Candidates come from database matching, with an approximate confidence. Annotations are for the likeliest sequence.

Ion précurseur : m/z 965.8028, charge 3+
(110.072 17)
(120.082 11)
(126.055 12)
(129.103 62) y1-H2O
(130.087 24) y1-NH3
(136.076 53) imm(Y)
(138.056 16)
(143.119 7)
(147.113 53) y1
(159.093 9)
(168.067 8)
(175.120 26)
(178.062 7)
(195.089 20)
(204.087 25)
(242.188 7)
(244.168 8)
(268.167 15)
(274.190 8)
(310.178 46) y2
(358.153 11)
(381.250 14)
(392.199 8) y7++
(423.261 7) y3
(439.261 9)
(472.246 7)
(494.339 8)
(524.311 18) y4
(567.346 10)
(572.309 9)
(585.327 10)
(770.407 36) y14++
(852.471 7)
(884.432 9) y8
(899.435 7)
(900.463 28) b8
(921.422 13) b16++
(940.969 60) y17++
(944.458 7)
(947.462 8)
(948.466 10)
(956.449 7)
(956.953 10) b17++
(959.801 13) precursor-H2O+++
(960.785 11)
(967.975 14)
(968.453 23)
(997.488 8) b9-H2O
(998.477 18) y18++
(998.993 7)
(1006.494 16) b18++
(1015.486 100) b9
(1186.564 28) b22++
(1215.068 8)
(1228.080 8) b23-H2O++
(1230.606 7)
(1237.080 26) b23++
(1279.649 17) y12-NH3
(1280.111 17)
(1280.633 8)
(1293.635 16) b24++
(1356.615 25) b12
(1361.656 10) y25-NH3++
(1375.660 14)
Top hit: RVNNSTLDDPEDSRIEAVTSGDTLYK
Estimated confidence: 0.90
Next best: none
Calculated monoisotopic mass: 2894.3894 Da; Precursor mass error: -1.0 ppm; Share of listed intensity explained: 62%; Bond coverage: 11 of 25; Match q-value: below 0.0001; Observed mass: 2894.387 Da

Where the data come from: The proteins underwent trypsin digestion. Fragmentation technique: HCD.